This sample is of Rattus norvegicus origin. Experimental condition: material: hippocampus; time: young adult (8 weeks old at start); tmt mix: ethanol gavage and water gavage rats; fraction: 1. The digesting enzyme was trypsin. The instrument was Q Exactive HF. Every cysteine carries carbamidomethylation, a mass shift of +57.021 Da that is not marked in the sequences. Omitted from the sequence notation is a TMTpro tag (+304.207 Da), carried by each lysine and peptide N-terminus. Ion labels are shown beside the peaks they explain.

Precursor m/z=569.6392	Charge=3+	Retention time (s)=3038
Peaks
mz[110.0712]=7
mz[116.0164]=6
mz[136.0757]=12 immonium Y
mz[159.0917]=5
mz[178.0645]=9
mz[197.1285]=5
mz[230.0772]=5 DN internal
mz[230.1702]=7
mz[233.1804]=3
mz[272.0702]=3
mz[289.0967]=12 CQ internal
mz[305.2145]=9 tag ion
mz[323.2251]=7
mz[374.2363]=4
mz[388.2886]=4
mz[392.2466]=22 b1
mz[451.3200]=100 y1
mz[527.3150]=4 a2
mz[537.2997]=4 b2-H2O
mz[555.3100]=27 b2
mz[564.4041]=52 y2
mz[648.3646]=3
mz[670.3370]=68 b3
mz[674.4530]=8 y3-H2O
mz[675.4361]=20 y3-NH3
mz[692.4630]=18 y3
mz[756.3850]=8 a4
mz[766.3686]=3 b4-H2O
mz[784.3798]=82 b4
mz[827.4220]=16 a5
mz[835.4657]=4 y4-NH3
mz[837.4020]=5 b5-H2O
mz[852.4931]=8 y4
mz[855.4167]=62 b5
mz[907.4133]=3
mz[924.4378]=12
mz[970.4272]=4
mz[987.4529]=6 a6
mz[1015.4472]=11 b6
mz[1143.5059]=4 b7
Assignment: SYDNACQIK 99%
Modified residues: only the fixed ones | Chemical formula: C61[13C]14H121N15[15N]4O23S | Precursor mass error: +0.2 ppm | Matched intensity: 87% | Neutral mass: 1705.896 Da